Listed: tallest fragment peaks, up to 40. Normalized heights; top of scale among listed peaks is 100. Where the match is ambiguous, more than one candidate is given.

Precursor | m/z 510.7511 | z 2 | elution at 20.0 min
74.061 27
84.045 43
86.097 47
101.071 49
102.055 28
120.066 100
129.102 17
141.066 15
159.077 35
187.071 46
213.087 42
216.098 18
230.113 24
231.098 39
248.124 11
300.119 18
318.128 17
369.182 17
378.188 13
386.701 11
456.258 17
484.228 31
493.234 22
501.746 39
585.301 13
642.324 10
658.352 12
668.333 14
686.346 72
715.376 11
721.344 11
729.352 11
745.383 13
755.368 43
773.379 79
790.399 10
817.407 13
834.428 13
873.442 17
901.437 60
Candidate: GEIRETSQT
How sure: 99%
Other possibilities: none
Backbone bonds with an ion: 7 of 8; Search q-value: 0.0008; Species: Homo sapiens; Neutral mass: 1019.488 Da
Peak identities:
74.061 27 imm T
84.045 43 imm E-H2O
86.097 47 imm L/I
101.071 49 imm Q
102.055 28 y1-H2O
120.066 100 y1
129.102 17 ?
141.066 15 ?
159.077 35 a2
187.071 46 b2
213.087 42 ?
216.098 18 int. SQ
230.113 24 y2-H2O
231.098 39 y2-NH3
248.124 11 y2
300.119 18 ?
318.128 17 y3-NH3
369.182 17 ?
378.188 13 b7-H2O^2
386.701 11 ?
456.258 17 b4
484.228 31 ?
493.234 22 ?
501.746 39 precursor-H2O^2
585.301 13 b5
642.324 10 ?
658.352 12 a6
668.333 14 b6-H2O
686.346 72 b6
715.376 11 ?
721.344 11 y6
729.352 11 ?
745.383 13 a7
755.368 43 b7-H2O
773.379 79 b7
790.399 10 ?
817.407 13 y7-NH3
834.428 13 y7
873.442 17 a8
901.437 60 b8

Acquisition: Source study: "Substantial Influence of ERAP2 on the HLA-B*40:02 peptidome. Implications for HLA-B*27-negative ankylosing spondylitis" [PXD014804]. Sample: Homo sapiens. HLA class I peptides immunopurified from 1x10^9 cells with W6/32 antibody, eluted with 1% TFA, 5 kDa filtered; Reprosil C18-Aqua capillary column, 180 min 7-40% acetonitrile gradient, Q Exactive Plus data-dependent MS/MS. Conditions of this sample: strain: HMy2.C1R transfected with HLA-B*40:02; material: B lymphoblastoid cells; extract: HLA class I-bound peptides (W6/32 immunoaffinity, acid elution). Was there a digestion step? No, the peptides were measured without protease treatment. Peptides were fragmented with HCD.